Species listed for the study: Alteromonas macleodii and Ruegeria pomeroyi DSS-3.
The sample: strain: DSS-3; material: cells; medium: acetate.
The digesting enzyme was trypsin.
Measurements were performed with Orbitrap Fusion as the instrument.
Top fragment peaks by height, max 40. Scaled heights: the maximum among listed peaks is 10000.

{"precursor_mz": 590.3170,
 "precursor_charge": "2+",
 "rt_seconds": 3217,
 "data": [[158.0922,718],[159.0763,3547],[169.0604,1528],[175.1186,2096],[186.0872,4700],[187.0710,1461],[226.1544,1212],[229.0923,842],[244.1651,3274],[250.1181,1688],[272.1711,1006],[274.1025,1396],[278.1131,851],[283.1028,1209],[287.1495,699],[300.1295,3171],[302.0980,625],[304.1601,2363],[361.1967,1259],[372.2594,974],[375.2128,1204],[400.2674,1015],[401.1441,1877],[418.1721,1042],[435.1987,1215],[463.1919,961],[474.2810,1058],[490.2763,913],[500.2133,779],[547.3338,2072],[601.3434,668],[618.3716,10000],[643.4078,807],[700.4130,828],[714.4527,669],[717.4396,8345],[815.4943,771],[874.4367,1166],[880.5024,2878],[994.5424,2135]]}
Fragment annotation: 244.1651 [y2 +PK], 400.2674 [y3 +R], 547.3338 [y4 +F], 618.3716 [y5 +A], 717.4396 [y6 +V], 880.5024 [y7 +Y], 994.5424 [y8 +N], 186.0872 [b2 +AN], 300.1295 [b3 +N], 463.1919 [b4 +Y], 226.1544 [y2-18], 601.3434 [y5-17], 700.4130 [y6-17], 169.0604 [b2-17], 283.1028 [b3-17], 158.0922 [a2], 435.1987 [a4], 229.0923 [int. NN], 250.1181 [int. NY-28], 278.1131 [int. NY], 375.2128 [int. AFR], 474.2810 [int. VAFR]
Putative peptide: ANNYVAFRPK (secure)
Mods: none; Calculated mass: 1178.6196 Da; Cleavages seen: 7 of 9; Protein match: DUF5655 domain-containing protein (SPO1925, Q5LS46); Protein positions: 216-225; Measured neutral mass: 1178.619 Da; Order not fixed by the main ion series: A1-N2, P9-K10
Likely co-fragmented peptide: SADADDSGSFTAATVKPK (3+), giving 159.0763 [b2], 274.1025 [b3], 372.2594 [y3], 643.4078 [y6], 714.4527 [y7], 815.4943 [y8]